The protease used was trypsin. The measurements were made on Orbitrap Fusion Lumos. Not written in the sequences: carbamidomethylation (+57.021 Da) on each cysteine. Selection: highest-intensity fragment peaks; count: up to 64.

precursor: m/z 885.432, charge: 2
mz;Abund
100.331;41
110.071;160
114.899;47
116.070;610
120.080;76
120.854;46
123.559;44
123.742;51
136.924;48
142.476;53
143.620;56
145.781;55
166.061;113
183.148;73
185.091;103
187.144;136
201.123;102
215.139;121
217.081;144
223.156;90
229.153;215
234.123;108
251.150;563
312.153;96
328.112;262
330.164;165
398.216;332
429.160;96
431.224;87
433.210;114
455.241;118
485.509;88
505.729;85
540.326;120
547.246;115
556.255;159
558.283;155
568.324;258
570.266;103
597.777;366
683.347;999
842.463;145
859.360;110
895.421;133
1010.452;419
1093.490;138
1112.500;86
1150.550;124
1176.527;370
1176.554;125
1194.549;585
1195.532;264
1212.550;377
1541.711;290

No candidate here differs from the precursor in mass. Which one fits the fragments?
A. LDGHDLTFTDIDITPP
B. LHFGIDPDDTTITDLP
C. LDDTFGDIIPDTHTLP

The answer is B. b and y ion matches: 1 for A, 13 for B and 4 for C.

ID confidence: high, 99%
Peak annotations: b6 (683.347), y1 (116.070), b11-H2O (1194.549), b2 (251.150), b9 (1010.452), b11 (1212.550), b11-H2O++ (597.777), b3 (398.216), b14 (1541.711), int DPD (328.112), b5 (568.324), y2 (229.153), int ITD (330.164), immonium H (110.071), b10++ (556.255), int DT (217.081), b10-H2O (1093.490), int TI-CO (187.144), b8 (895.421), int TI (215.139), a5 (540.326), b4 (455.241), b10-H2O++ (547.246), int FGID (433.210), int ITD-H2O (312.153), int PDDT (429.160), a2 (223.156), b9++ (505.729), immonium F (120.080)